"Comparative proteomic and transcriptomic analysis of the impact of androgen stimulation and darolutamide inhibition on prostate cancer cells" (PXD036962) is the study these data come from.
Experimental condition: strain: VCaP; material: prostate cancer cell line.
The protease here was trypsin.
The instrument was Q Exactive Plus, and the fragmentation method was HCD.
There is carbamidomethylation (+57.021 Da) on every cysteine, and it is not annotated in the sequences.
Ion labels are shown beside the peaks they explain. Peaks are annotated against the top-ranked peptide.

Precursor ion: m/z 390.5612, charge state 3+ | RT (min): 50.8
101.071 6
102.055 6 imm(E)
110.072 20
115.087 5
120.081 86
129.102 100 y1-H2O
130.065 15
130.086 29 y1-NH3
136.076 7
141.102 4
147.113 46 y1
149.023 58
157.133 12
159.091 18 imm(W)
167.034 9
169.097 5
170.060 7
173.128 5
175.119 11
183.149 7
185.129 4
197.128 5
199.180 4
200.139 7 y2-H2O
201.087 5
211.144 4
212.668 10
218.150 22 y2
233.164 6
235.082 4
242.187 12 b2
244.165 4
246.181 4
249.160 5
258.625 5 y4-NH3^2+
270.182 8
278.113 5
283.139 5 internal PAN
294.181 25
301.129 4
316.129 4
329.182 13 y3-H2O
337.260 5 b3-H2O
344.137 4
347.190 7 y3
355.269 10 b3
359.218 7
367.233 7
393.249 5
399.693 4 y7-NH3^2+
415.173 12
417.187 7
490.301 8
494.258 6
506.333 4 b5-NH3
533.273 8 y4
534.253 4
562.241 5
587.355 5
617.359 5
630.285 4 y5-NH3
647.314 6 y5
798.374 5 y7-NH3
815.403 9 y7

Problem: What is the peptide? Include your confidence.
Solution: LKLPANWEAK, 99%